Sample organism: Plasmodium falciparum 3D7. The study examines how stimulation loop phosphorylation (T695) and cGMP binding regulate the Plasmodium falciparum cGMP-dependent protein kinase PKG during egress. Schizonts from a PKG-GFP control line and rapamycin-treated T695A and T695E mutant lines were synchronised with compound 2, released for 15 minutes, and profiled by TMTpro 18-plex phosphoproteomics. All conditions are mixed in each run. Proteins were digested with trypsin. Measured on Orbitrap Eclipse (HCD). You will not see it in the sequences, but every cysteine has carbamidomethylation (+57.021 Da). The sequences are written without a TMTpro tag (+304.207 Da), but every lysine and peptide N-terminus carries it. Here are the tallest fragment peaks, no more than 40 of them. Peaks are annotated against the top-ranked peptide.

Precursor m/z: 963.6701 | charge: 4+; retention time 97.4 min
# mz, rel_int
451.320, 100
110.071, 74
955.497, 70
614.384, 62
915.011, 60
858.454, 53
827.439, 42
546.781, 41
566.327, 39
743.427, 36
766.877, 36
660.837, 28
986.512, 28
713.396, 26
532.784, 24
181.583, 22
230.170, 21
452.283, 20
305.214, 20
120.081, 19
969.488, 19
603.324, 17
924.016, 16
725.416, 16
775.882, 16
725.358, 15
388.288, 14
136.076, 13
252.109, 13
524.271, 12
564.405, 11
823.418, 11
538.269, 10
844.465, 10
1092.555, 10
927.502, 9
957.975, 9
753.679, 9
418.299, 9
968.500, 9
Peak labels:
| m/z | ion |
|---|---|
| 451.320 | y1 +K |
| 614.384 | y2 +Y |
| 743.427 | y3 +E |
| 858.454 | y4 +D |
| 986.512 | y5 +Q |
| 452.283 | b1 +F |
| 566.327 | b2 +N |
| 713.396 | b3 +F |
| 827.439 | b4 +N |
| 955.497 | b5 +Q |
| 1092.555 | b6 +H |
| 546.781 | b6++ |
| 603.324 | b7++ +I |
| 660.837 | b8++ +D |
| 725.358 | b9++ +E |
| 775.882 | b10++ +T |
| 957.975 | b13++ +IHN |
| 725.416 | y3-H2O |
| 968.500 | y5-H2O |
| 969.488 | y5-NH3 |
| 538.269 | b6-NH3++ |
| 766.877 | b10-H2O++ |
| 823.418 | b11-H2O++ |
| 927.502 | a5 |
| 252.109 | internal HN |
| 110.071 | H immonium |
| 120.081 | F immonium |
| 136.076 | Y immonium |
| 305.214 | cleaved tag |
Proposed peptide: FNFNQHIDETIHNS[Phospho]CDENS[Phospho]VQDEYK
ID confidence: moderate
Also possible: FNFNQHIDET[Phospho]IHNS[Phospho]CDENSVQDEYK (very weak); FNFNQHIDET[Phospho]IHNSCDENS[Phospho]VQDEYK (very weak)
Same sequence; the site is what is uncertain.
Species: Plasmodium falciparum | Measured neutral mass: 3850.651 Da